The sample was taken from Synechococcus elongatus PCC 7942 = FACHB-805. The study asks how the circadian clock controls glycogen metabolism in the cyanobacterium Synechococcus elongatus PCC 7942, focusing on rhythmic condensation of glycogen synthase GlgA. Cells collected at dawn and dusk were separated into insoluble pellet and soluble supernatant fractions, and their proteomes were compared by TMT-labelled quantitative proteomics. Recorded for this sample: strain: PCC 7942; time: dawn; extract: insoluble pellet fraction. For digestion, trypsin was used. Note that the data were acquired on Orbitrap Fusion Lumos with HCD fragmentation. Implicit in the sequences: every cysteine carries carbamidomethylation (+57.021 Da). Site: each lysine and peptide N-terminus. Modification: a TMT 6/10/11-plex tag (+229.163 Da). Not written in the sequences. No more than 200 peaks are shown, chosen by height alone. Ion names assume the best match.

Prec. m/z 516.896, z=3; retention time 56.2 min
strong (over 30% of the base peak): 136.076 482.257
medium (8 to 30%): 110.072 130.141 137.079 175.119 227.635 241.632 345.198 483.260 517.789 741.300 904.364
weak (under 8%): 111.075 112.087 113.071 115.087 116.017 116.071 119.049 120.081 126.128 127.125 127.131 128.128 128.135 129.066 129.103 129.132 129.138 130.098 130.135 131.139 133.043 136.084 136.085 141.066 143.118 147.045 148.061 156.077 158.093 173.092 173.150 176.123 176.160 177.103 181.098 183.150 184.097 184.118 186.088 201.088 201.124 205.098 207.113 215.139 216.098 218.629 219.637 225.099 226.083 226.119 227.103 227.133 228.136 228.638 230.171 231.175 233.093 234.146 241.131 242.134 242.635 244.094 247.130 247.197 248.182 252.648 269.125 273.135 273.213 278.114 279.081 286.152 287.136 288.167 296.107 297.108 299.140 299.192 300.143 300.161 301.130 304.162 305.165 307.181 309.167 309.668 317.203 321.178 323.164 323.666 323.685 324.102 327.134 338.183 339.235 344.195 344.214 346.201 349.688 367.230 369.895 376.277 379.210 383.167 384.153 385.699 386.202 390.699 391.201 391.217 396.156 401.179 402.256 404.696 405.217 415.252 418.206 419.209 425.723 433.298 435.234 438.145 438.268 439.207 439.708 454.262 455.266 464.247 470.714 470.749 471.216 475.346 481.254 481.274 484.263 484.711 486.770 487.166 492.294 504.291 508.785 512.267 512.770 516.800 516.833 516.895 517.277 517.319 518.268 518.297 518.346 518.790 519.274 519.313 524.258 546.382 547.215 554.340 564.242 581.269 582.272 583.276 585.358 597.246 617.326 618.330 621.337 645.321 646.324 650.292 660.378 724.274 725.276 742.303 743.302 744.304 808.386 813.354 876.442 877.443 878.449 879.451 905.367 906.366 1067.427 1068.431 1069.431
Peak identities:
mz,ion
175.119,y1 +R
304.162,y2 +E
418.206,y3 +N
581.269,y4 +Y
741.300,y5 +C
904.364,y6 +Y
1067.427,y7 +Y
345.198,b1 +N[Deamidated]
482.257,b2 +H
241.632,b2++
645.321,b3 +Y
323.164,b3++
808.386,b4 +Y
404.696,b4++
484.711,b5++ +C
158.093,y1-NH3
286.152,y2-H2O
287.136,y2-NH3
401.179,y3-NH3
564.242,y4-NH3
724.274,y5-NH3
464.247,b2-H2O
317.203,a1
454.262,a2
617.326,a3
516.895,precursor+++
216.098,int NE-CO
226.083,int NE-H2O
244.094,int NE
273.135,int HY-CO
278.114,int YN
296.107,int YC-CO
299.140,int YY-CO
301.130,int HY
324.102,int YC
327.134,int YY
438.145,int CYN
487.166,int YYC
110.072,Imm-H
112.087,Imm-R-NH3
133.043,Imm-C(cam)
136.076,Imm-Y
230.171,tag ion
126.128,tag reporter
127.125,tag reporter
127.131,tag reporter
128.128,tag reporter
128.135,tag reporter
129.132,tag reporter
129.138,tag reporter
130.135,tag reporter
130.141,tag reporter
131.139,tag reporter
111.075,Imm-H isotope
137.079,Imm-Y isotope
176.123,y1 isotope
231.175,tag ion isotope
242.134,b2++ isotope
242.635,b2++ 2nd isotope
297.108,int YC-CO isotope
300.143,int YY-CO isotope
305.165,y2 isotope
323.666,b3++ isotope
346.201,b1 isotope
419.209,y3 isotope
455.266,a2 isotope
483.260,b2 isotope
484.263,b2 2nd isotope
582.272,y4 isotope
583.276,y4 2nd isotope
618.330,a3 isotope
646.324,b3 isotope
725.276,y5-NH3 isotope
742.303,y5 isotope
743.302,y5 2nd isotope
744.304,y5 3rd isotope
905.367,y6 isotope
906.366,y6 2nd isotope
1068.431,y7 isotope
1069.431,y7 2nd isotope
Proposed peptides:
* N[Deamidated]HYYCYNER (high, 99%)
Bond coverage: 8 of 8 | From protein: DNA gyrase subunit B (SEB0035, Q8GIT7) | Residues: 550-558 | Measured neutral mass: 1547.666 Da | Order taken from the database: none